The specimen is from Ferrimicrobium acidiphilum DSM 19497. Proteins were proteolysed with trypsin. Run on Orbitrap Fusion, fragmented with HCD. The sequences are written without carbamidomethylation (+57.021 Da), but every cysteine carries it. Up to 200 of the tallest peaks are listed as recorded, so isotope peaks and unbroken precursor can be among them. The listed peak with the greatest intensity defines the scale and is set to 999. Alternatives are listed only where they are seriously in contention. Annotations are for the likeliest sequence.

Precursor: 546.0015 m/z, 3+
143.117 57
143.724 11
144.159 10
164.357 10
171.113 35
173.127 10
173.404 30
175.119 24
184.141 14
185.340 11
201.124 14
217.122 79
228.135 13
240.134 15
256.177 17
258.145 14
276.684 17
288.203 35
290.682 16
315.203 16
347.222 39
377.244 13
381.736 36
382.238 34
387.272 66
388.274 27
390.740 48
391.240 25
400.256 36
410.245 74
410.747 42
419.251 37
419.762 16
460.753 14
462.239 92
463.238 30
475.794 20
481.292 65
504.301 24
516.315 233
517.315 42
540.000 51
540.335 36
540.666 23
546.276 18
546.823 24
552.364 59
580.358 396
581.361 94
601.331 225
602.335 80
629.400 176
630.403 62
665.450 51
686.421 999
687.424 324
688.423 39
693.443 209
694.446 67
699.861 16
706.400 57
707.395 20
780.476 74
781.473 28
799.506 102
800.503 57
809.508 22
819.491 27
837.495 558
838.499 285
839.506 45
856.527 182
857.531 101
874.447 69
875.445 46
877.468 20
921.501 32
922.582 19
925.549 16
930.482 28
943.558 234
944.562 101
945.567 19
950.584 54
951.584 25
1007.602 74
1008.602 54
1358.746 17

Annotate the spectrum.
175.119 (y1 +R) | 288.203 (y2 +I) | 387.272 (y3 +V) | 516.315 (y4 +E) | 629.400 (y5 +L) | 315.203 (y5++) | 686.421 (y6 +G) | 799.506 (y7 +I) | 400.256 (y7++) | 856.527 (y8 +G) | 943.558 (y9 +S) | 256.177 (b2 +VR) | 481.292 (b5 +PAG) | 580.358 (b6 +V) | 290.682 (b6++) | 693.443 (b7 +L) | 347.222 (b7++) | 780.476 (b8 +S) | 390.740 (b8++) | 837.495 (b9 +G) | 419.251 (b9++) | 950.584 (b10 +I) | 475.794 (b10++) | 1007.602 (b11 +G) | 504.301 (b11++) | 419.762 (y8-H2O++) | 925.549 (y9-H2O) | 381.736 (b8-H2O++) | 819.491 (b9-H2O) | 410.245 (b9-H2O++) | 552.364 (a6) | 665.450 (a7) | 922.582 (a10) | 540.000 (precursor-H2O+++) | 143.117 (GI-CO internal) | 171.113 (GI internal) | 201.124 (LS internal) | 228.135 (AGV internal) | 240.134 (LSG-H2O internal) | 258.145 (LSG internal) | 382.238 (b8-H2O++ isotope) | 388.274 (y3 isotope) | 391.240 (b8++ isotope) | 410.747 (b9-H2O++ isotope) | 517.315 (y4 isotope) | 540.335 (precursor-H2O+++ isotope) | 540.666 (precursor-H2O+++ 2nd isotope) | 581.361 (b6 isotope) | 630.403 (y5 isotope) | 687.424 (y6 isotope) | 688.423 (y6 2nd isotope) | 694.446 (b7 isotope) | 781.473 (b8 isotope) | 800.503 (y7 isotope) | 838.499 (b9 isotope) | 839.506 (b9 2nd isotope) | 857.531 (y8 isotope) | 944.562 (y9 isotope) | 945.567 (y9 2nd isotope) | 951.584 (b10 isotope) | 1008.602 (b11 isotope)

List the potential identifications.
VRPAGVLSGIGLEVIR 99%

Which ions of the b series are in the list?
b2, b5, b6, b7, b8, b9, b10 and b11.